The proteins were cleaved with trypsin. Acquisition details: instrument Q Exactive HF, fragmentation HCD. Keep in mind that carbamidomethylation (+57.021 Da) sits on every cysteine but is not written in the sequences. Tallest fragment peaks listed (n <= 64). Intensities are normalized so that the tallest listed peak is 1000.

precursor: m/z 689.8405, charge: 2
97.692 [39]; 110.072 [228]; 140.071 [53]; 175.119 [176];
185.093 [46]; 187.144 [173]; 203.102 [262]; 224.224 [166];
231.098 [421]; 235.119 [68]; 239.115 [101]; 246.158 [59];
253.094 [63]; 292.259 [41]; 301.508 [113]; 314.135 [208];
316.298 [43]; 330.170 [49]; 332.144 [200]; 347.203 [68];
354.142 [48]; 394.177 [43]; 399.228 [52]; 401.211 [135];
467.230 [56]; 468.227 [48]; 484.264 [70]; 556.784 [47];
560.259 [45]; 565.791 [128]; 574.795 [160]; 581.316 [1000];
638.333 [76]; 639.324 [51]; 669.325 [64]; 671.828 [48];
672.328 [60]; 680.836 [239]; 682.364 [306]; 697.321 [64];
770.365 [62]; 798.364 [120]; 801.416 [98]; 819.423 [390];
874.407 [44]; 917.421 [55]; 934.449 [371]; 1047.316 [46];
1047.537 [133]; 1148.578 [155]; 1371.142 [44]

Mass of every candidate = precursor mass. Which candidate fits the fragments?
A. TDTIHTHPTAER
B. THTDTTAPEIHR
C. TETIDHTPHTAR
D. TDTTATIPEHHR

Candidate C.

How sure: very strong
Ions assigned: 110.072 is imm H, 175.119 is y1, 203.102 is a2, 231.098 is b2, 235.119 is internal-PH, 239.115 is internal-HT, 246.158 is y2, 253.094 is internal-DH, 314.135 is b3-H2O, 332.144 is b3, 347.203 is y3, 354.142 is internal-DHT, 401.211 is y7-H2O^2+, 467.230 is y4-NH3, 484.264 is y4, 560.259 is b5, 565.791 is y10-H2O^2+, 574.795 is y10^2+, 581.316 is y5, 639.324 is y11^2+, 669.325 is a6, 680.836 is precursor-H2O^2+, 682.364 is y6, 697.321 is b6, 770.365 is a7, 798.364 is b7, 801.416 is y7-H2O, 819.423 is y7, 917.421 is y8-NH3, 934.449 is y8, 1047.537 is y9, 1148.578 is y10